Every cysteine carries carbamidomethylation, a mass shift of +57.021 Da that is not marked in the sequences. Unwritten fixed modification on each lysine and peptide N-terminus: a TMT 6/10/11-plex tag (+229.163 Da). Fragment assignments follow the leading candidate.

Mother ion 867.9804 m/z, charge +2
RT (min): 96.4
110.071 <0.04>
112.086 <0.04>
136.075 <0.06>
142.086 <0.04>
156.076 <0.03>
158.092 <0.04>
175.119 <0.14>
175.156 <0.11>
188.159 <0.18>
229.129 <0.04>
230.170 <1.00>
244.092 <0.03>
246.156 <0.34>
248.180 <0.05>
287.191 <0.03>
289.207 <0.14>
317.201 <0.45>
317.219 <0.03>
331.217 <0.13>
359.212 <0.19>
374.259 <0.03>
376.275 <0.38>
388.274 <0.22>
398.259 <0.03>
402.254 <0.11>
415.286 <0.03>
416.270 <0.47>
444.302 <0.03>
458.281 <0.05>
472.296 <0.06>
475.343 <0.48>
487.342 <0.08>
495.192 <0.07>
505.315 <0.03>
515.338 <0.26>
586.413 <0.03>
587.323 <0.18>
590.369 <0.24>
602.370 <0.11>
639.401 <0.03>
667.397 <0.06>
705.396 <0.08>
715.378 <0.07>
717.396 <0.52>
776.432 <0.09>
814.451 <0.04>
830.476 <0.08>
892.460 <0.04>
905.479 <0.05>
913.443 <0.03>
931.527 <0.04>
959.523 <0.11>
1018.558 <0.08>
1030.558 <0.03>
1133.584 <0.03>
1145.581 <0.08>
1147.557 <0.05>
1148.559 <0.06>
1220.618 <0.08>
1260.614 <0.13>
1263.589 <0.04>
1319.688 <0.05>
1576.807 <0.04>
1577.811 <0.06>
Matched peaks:
| m/z | ion |
|---|---|
| 376.28 | y1 |
| 475.34 | y2 |
| 590.37 | y3 |
| 705.40 | y4 |
| 776.43 | y5 |
| 905.48 | y6 |
| 1018.56 | y7 |
| 1133.58 | y8 |
| 1220.62 | y9 |
| 1319.69 | y10 |
| 317.20 | b1 |
| 416.27 | b2 |
| 515.34 | b3 |
| 602.37 | b4 |
| 717.40 | b5 |
| 830.48 | b6 |
| 959.52 | b7 |
| 1030.56 | b8 |
| 1145.58 | b9 |
| 1260.61 | b10 |
| 398.26 | b2-H2O |
| 289.21 | a1 |
| 388.27 | a2 |
| 487.34 | a3 |
| 931.53 | a7 |
| 230.17 | cleaved tag |
Best match: SVVSDLEADDVK
Posterior probability: 99%
Elemental formula: C69[13C]8H129N15[15N]2O27
Bonds covered: 11 of 11
Protein: DNA topoisomerase 2-alpha (TOP2A, P11388)
Residues: 1374-1385
Residues whose order the peaks leave open: none

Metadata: The sample derives from Homo sapiens. Sample conditions: strain: KKU-213; material: biliary tract cancer cells; extract: whole proteome. Proteins were cut into peptides with trypsin. Acquisition was done on Q Exactive.